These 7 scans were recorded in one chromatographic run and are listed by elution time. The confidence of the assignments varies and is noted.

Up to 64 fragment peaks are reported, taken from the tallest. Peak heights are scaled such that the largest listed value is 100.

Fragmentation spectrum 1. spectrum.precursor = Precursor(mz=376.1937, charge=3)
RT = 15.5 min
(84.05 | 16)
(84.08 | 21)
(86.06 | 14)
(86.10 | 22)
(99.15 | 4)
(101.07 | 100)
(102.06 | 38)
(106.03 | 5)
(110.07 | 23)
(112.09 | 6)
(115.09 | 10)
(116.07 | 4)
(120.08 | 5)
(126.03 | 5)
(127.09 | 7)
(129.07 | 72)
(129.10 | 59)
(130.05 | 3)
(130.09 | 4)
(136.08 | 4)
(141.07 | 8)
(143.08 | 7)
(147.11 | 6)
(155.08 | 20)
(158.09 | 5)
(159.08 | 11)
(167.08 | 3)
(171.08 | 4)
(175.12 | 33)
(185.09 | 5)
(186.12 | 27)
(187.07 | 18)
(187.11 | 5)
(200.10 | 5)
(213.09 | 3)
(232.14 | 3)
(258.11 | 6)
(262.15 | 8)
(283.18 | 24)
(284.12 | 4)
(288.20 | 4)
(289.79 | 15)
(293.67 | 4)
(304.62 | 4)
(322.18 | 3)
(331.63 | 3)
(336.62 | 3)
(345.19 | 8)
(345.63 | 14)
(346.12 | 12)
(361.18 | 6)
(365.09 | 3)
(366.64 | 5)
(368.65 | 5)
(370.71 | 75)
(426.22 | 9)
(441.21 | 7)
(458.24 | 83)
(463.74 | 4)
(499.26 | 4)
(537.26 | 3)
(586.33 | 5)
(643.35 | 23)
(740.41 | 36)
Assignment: GAAGEPGKPGER with an M+1 precursor
Certainty: confident
Bond coverage: 8 of 11
What each peak is:
y1	175.12
y3	361.18
y4	458.24
y5	586.33
y5^2	293.67
y6	643.35
y6^2	322.18
y7	740.41
y7^2	370.71
y9^2	463.74
y10^2	499.26
b2	129.07
b3	200.10
y1-NH3	158.09
y4-NH3	441.21
y8-H2O^2	426.22
a2	101.07
internal AA-CO	115.09
internal PG-CO	127.09
internal AA	143.08
internal PG	155.08
internal GE-CO	159.08
internal GK	186.12
internal GE	187.07
internal AGE	258.11
internal PGK	283.18
internal GEP	284.12
Imm-E-H2O	84.05
Imm-K-NH3	84.08
Imm-E	102.06
Imm-R-NH3	112.09

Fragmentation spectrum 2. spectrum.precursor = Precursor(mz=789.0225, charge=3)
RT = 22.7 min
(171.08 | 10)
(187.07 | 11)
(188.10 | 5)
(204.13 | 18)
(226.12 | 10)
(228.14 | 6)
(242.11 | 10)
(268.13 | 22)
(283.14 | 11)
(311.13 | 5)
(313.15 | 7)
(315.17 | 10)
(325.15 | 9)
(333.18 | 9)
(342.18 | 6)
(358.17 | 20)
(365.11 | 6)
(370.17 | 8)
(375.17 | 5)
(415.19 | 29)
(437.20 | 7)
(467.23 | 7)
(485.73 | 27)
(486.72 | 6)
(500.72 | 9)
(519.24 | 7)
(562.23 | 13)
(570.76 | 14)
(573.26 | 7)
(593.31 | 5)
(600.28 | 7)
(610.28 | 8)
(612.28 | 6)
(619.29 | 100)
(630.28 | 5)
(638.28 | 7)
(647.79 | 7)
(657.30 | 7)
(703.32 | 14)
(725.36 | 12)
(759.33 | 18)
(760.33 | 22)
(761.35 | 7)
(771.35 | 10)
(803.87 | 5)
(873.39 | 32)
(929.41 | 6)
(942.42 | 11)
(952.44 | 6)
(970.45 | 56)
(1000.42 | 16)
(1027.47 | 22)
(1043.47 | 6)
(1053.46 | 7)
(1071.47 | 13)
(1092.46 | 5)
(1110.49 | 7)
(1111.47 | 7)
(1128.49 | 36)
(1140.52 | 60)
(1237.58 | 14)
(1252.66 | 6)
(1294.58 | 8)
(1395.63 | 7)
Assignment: GESGNKGEP[Oxidation]GAAGPP[Oxidation]GPP[Oxidation]GPSGEEGK
Certainty: likely
What each peak is:
y2	204.13
y3	333.18
y5	519.24
y7	703.32
y9	873.39
y9^2	437.20
y10	970.45
y10^2	485.73
y11	1027.47
y12	1140.52
y12^2	570.76
y13	1237.58
y13^2	619.29
y14	1294.58
y14^2	647.79
y18^2	803.87
b2	187.07
b6	573.26
b7	630.28
b8	759.33
b11	1000.42
b11^2	500.72
b12	1071.47
b13	1128.49
b16	1395.63
y3-H2O	315.17
y13-H2O^2	610.28
b7-H2O	612.28
b12-H2O	1053.46
b13-H2O	1110.49
b13-NH3	1111.47
a12	1043.47
internal P[Oxidation]G	171.08
internal AGP	226.12
internal P[Oxidation]GA	242.11
internal GPP[Oxidation]	268.13
internal P[Oxidation]GAA	313.15
internal GPP[Oxidation]G	325.15
internal P[Oxidation]GAAG	370.17
internal P[Oxidation]GAAGP	467.23

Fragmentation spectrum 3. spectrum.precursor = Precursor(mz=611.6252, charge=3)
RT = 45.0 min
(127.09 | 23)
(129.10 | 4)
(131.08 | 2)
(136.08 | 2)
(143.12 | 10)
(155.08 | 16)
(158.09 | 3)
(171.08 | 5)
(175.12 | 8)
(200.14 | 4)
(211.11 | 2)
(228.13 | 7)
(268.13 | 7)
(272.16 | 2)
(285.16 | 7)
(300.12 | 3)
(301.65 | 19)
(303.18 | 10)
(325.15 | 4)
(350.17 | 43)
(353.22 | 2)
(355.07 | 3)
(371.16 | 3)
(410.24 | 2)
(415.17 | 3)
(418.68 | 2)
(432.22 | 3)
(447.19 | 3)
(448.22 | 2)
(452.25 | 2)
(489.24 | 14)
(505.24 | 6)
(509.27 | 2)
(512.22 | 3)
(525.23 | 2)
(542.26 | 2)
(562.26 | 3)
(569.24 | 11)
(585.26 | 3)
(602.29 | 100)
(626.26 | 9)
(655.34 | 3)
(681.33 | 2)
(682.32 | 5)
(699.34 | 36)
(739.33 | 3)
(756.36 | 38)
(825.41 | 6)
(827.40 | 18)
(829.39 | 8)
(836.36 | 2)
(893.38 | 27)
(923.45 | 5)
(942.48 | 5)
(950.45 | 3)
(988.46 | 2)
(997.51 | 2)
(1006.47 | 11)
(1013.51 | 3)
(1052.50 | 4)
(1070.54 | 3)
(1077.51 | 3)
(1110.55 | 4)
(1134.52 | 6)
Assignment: GPP[Oxidation]GPM[Oxidation]GPP[Oxidation]GLAGPP[Oxidation]GEAGR
Certainty: possible
Runners-up: GPP[Oxidation]GP[Oxidation]MGPP[Oxidation]GLAGPP[Oxidation]GEAGR (unlikely)
What each peak is (top candidate):
y1	175.12
y3	303.18
y4	432.22
y5	489.24
y6	602.29
y6^2	301.65
y7	699.34
y7^2	350.17
y8	756.36
y9	827.40
y11	997.51
y12	1110.55
b2	155.08
b3	268.13
b4	325.15
b6	569.24
b7	626.26
b9	836.36
b10	893.38
b11	1006.47
b12	1077.51
b13	1134.52
y1-NH3	158.09
y6-NH3	585.26
y7-H2O	681.33
y7-NH3	682.32
y10-NH3	923.45
b6-CH4SO	505.24
b7-CH4SO	562.26
b10-CH4SO	829.39
b11-H2O	988.46
b12-CH4SO	1013.51
a2	127.09
internal P[Oxidation]G	171.08
internal PP[Oxidation]	211.11
internal P[Oxidation]GE	300.12
internal P[Oxidation]GEA	371.16
internal P[Oxidation]GPM[Oxidation]	415.17
internal PP[Oxidation]GLA	452.25
internal PP[Oxidation]GLAG	509.27
internal PP[Oxidation]GPM[Oxidation]	512.22
internal PP[Oxidation]GEAG	525.23

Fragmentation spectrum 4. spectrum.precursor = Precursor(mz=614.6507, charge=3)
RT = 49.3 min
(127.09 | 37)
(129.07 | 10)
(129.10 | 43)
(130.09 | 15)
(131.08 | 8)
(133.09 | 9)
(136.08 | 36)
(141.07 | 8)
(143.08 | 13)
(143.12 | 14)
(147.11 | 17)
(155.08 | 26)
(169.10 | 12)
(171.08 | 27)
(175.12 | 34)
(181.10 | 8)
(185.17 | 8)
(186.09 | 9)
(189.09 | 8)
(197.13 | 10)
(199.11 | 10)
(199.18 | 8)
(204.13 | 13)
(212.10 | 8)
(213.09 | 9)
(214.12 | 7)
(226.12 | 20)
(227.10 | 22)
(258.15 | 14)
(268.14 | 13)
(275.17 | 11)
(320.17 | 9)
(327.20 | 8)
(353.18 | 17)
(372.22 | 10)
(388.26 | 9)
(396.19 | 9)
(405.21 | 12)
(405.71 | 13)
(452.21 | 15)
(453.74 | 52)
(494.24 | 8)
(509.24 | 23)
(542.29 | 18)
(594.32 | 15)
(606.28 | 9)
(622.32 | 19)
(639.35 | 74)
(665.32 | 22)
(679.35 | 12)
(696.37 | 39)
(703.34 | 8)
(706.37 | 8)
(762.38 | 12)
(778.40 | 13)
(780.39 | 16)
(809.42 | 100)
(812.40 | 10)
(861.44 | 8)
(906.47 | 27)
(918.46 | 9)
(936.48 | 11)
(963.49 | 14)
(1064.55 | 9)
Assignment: VGPP[Oxidation]GP[Oxidation]AGITGPP[Oxidation]GPP[Oxidation]GPAGK
Certainty: unlikely
Runners-up: VGP[Oxidation]P[Oxidation]GPAGITGPP[Oxidation]GPP[Oxidation]GPAGK (unlikely)
What each peak is (top candidate):
y1	147.11
y2	204.13
y3	275.17
y4	372.22
y6	542.29
y7	639.35
y7^2	320.17
y8	696.37
y9	809.42
y9^2	405.21
y10	906.47
y10^2	453.74
y11	963.49
y12	1064.55
b8	665.32
b11	936.48
y1-NH3	130.09
y3-NH3	258.15
y7-NH3	622.32
y8-NH3	679.35
b10-H2O	861.44
b11-H2O	918.46
a2	129.10
internal GP-CO	127.09
internal AG	129.07
internal P[Oxidation]G-CO	143.08
internal GP	155.08
internal PA	169.10
internal P[Oxidation]G	171.08
internal GPA	226.12
internal P[Oxidation]GPAG	396.19
internal PP[Oxidation]GP[Oxidation]A	452.21
internal PP[Oxidation]GP[Oxidation]AG	509.24

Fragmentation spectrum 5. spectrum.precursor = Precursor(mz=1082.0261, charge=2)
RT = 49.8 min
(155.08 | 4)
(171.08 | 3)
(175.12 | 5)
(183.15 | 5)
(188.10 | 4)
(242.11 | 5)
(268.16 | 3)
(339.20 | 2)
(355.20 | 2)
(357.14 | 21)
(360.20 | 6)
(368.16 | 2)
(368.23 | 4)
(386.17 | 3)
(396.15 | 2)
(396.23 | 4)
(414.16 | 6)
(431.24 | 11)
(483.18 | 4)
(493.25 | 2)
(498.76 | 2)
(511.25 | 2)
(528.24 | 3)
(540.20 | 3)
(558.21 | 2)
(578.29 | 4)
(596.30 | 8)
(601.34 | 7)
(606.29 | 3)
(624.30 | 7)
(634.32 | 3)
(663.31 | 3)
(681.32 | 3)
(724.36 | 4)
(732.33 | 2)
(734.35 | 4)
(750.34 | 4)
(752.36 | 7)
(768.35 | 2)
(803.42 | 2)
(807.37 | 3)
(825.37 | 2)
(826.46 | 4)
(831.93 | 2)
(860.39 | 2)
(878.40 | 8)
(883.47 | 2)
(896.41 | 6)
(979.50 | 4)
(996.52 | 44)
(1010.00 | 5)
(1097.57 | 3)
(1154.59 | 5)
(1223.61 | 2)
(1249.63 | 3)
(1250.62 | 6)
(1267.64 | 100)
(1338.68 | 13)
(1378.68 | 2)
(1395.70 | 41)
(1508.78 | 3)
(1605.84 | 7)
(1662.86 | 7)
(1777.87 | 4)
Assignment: GSP[Oxidation]GADGPIGAP[Oxidation]GTP[Oxidation]GPQGIAGQR
Certainty: possible
What each peak is:
y1	175.12
y3	360.20
y4	431.24
y6	601.34
y8	826.46
y9	883.47
y10	996.52
y11	1097.57
y12	1154.59
y13	1267.64
y13^2	634.32
y14	1338.68
y15	1395.70
y16	1508.78
y17	1605.84
y17^2	803.42
y18	1662.86
y18^2	831.93
y19	1777.87
y22^2	1010.00
b5	386.17
b7	558.21
b9	768.35
b10	825.37
b11	896.41
y10-NH3	979.50
y13-H2O	1249.63
y13-NH3	1250.62
y15-NH3	1378.68
b5-H2O	368.16
b6-H2O	483.18
b7-H2O	540.20
b9-H2O	750.34
b10-H2O	807.37
b11-H2O	878.40
internal GP	155.08
internal P[Oxidation]G	171.08
internal P[Oxidation]GA	242.11
internal GPI	268.16
internal PIGA	339.20
internal IGAP[Oxidation]	355.20
internal P[Oxidation]GAD	357.14
internal PQGI	396.23
internal P[Oxidation]GADG	414.16

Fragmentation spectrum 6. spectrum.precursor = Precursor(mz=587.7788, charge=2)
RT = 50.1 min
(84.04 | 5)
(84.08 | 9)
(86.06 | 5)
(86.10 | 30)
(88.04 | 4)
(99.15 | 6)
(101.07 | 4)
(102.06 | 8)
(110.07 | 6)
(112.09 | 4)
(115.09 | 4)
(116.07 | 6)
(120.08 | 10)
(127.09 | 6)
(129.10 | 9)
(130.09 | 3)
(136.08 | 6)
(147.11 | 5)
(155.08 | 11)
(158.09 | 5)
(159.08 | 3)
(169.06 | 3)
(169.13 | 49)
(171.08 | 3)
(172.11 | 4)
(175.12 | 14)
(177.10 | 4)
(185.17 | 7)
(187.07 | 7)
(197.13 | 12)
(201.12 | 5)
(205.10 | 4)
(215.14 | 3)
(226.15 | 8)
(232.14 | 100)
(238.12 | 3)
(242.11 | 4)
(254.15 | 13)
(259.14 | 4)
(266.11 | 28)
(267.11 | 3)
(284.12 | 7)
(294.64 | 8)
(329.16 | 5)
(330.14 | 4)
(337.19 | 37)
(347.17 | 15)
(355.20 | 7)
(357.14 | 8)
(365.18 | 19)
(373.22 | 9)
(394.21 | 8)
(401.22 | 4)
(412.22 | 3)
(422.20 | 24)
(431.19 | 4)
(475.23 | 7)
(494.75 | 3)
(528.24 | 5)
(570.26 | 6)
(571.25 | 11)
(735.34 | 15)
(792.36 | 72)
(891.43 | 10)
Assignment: EGPVGFP[Oxidation]GADGR
Certainty: probable
Error: +1.4 ppm | Bond coverage: 9 of 11
What each peak is:
y1	175.12
y2	232.14
y3	347.17
y5	475.23
y6^2	294.64
y7	735.34
y8	792.36
y9	891.43
y10^2	494.75
b2	187.07
b3	284.12
y1-NH3	158.09
y3-H2O	329.16
y3-NH3	330.14
y6-H2O	570.26
y6-NH3	571.25
b2-H2O	169.06
b3-H2O	266.11
b4-H2O	365.18
b5-H2O	422.20
a1	102.06
a2	159.08
internal GP-CO	127.09
internal GP	155.08
internal PV-CO	169.13
internal P[Oxidation]G	171.08
internal GF-CO	177.10
internal PV	197.13
internal GF	205.10
internal P[Oxidation]GA	242.11
internal GPV	254.15
internal P[Oxidation]GAD	357.14
internal PVGF	401.22
Imm-E-H2O	84.04
Imm-R-NH3	112.09
Imm-F	120.08

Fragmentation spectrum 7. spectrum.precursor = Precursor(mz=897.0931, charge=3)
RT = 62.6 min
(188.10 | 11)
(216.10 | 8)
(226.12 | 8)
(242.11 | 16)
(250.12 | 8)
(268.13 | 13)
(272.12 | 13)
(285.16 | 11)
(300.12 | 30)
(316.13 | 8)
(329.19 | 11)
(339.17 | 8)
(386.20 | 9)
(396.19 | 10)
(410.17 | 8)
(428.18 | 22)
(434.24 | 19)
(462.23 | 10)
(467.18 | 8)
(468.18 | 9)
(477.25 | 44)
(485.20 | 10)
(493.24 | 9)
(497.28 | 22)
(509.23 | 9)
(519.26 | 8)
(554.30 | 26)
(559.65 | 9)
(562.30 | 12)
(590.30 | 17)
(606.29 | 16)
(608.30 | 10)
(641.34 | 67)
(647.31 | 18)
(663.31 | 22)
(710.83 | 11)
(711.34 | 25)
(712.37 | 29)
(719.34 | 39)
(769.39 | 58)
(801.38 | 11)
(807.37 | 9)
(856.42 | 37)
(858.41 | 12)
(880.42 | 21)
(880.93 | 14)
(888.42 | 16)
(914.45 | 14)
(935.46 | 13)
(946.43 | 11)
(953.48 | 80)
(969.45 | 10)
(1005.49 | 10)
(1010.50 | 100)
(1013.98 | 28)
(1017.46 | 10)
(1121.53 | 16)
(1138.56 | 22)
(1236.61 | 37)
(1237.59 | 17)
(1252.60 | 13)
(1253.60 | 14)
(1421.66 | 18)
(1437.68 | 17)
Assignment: GFSGLQGPP[Oxidation]GPP[Oxidation]GAP[Oxidation]GEQGPSGASGPAGPR
Certainty: likely
What each peak is:
y3	329.19
y5	497.28
y6	554.30
y7	641.34
y8	712.37
y9	769.39
y10	856.42
y11	953.48
y11^2	477.25
y12	1010.50
y13	1138.56
y16	1437.68
y16^2	719.34
y20^2	888.42
b5	462.23
b6	590.30
b7	647.31
b10	914.45
b14	1252.60
y11-H2O	935.46
y13-NH3	1121.53
y16-NH3^2	710.83
a5	434.24
a6	562.30
internal SGA	216.10
internal GPA	226.12
internal P[Oxidation]GA	242.11
internal GPP[Oxidation]	268.13
internal P[Oxidation]GE	300.12
internal PP[Oxidation]GA	339.17
internal SGLQ	386.20
internal QGPP[Oxidation]	396.19
internal P[Oxidation]GEQ	428.18
internal P[Oxidation]GEQG	485.20
b14+i	1253.60

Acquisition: Proteolysis: trypsin. Peptide fragmentation: HCD.